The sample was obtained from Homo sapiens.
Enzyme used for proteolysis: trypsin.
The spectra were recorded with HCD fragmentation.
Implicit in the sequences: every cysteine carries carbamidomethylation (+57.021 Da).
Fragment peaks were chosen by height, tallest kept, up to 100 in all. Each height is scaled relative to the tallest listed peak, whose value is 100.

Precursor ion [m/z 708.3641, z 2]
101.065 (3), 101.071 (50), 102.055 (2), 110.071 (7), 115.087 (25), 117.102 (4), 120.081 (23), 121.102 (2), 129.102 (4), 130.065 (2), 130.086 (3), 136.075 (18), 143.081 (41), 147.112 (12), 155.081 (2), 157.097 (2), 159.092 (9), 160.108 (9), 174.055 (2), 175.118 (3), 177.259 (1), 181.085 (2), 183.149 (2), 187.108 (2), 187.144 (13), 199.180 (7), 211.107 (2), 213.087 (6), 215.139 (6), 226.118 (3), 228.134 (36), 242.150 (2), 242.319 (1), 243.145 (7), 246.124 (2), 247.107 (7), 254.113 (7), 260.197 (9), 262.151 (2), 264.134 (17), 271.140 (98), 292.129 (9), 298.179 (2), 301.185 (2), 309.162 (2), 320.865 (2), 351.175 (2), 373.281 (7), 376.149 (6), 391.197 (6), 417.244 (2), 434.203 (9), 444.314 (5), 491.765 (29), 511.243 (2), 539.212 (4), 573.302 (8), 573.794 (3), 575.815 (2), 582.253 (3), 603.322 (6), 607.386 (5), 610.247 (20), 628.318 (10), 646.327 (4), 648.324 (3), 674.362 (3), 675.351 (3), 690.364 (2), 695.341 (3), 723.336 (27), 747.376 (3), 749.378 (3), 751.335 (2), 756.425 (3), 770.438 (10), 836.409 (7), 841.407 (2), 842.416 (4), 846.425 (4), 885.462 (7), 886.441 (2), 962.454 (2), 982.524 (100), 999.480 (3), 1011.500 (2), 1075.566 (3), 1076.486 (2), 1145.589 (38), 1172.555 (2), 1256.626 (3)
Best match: (carb)-VQYPDYYAIIK, probability 99%
Chemical formula: C68H98N14O19; Monoisotopic mass: 1414.7133 Da; Precursor error: +0.3 ppm; Explained intensity: 69%; Cleavages seen: 9 of 10; From protein: Protein polybromo-1 (PBRM1, Q86U86); Organism: Homo sapiens; Precursor neutral mass: 1414.714 Da; Order not shown by the fragments: P4-D5
Fragment ions: immonium Q at 101.071, a1 at 115.087, y1-H2O at 129.102, y1-NH3 at 130.086, immonium Y at 136.075, b1 at 143.081, y1 at 147.112, internal PD at 213.087, a2 at 243.145, b2-NH3 at 254.113, y2 at 260.197, internal QY-CO at 264.134, b2 at 271.140, internal QY at 292.129, y3 at 373.281, internal YPD at 376.149, b3 at 434.203, y4 at 444.314, y8^2 at 491.765, internal YPDY at 539.212, y9^2 at 573.302, y5 at 607.386, internal PDYYA at 610.247, y10-H2O^2 at 628.318, internal PDYYAI at 723.336, y6 at 770.438, y8 at 982.524, y9 at 1145.589, y10-NH3 at 1256.626